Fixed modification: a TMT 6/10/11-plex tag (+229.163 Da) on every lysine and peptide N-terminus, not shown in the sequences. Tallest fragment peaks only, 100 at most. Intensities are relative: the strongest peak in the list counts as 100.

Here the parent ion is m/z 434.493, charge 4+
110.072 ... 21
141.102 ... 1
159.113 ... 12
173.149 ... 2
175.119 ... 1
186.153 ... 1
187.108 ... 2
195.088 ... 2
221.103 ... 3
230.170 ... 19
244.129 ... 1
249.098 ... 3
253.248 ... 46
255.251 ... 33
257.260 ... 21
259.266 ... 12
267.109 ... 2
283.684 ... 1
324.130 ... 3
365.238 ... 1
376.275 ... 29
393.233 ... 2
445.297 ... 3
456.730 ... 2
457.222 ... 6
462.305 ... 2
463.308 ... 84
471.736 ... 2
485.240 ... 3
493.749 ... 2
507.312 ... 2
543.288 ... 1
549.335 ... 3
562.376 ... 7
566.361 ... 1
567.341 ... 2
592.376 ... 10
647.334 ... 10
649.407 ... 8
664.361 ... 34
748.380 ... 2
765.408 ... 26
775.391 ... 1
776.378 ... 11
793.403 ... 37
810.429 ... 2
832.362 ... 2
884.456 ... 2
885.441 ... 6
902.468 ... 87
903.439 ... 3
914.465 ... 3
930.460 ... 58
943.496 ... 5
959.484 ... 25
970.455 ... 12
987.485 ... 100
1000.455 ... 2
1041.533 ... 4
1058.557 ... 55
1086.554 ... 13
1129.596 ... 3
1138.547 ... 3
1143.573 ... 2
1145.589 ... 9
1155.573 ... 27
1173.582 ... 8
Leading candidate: YRDEHGVSVSK
Confidence: 99%
Next best: none
Modifications: only the fixed ones
Calculated monoisotopic mass: 1733.9466 Da
Share of listed intensity explained: 80%
Backbone bonds with an ion: 10 of 10
Source protein: Annexin (KIW84_056064, A0A9D4WX61)
Position in protein: 208-218
Precursor neutral mass: 1733.943 Da
Ions assigned: 376.275 = y(1), 463.308 = y(2), 562.376 = y(3), 649.407 = y(4), 393.233 = b(1), 549.335 = b(2), 664.361 = b(3), 793.403 = b(4), 930.460 = b(5), 987.485 = b(6), 1086.554 = b(7), 1173.582 = b(8), 445.297 = y(2)-H2O, 647.334 = b(3)-NH3, 775.391 = b(4)-H2O, 776.378 = b(4)-NH3, 456.730 = b(5)-H2O²⁺, 457.222 = b(5)-NH3²⁺, 970.455 = b(6)-NH3, 485.240 = b(6)-H2O²⁺, 1155.573 = b(8)-H2O, 365.238 = a(1), 765.408 = a(4), 902.468 = a(5), 959.484 = a(6), 1058.557 = a(7), 1145.589 = a(8), 159.113 = int(VS-CO), 187.108 = int(VS), 195.088 = int(HG), 244.129 = int(GVS), 249.098 = int(EH-H2O), 267.109 = int(EH), 324.130 = int(EHG), 110.072 = imm H, 230.170 = intact tag

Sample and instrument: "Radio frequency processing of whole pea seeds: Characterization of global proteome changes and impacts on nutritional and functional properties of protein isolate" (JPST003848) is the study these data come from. The sample originates from Lathyrus oleraceus subsp. oleraceus. Recorded for this sample: material: seed protein isolate. Proteolysis: trypsin. These spectra were measured on Q Exactive.